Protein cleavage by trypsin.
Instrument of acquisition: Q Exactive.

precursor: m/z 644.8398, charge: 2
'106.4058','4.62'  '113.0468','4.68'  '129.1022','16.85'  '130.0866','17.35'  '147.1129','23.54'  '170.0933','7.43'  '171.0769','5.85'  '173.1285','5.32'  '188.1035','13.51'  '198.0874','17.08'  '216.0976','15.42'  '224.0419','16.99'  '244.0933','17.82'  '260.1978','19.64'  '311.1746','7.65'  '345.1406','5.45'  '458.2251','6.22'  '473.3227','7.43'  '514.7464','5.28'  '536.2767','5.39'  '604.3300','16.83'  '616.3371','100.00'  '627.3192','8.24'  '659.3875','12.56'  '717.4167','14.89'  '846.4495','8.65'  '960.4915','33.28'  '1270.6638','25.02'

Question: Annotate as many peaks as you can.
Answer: 960.4915 y(8), 147.1129 y(1), 260.1978 y(2), 244.0933 internal-NE, 130.0866 y(1)-NH3, 198.0874 b(2)-H2O, 129.1022 y(1)-H2O, 604.3300 y(5), 216.0976 b(2), 717.4167 y(6), 188.1035 a(2), 846.4495 y(7), 311.1746 b(3)-H2O, 458.2251 internal-NELT, 345.1406 internal-TNE

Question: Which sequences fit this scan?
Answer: {"QSINELTNEIK": 0.99}

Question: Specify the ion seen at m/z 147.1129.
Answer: It is y(1) at m/z 147.1129: the last residue (K), charge 1+.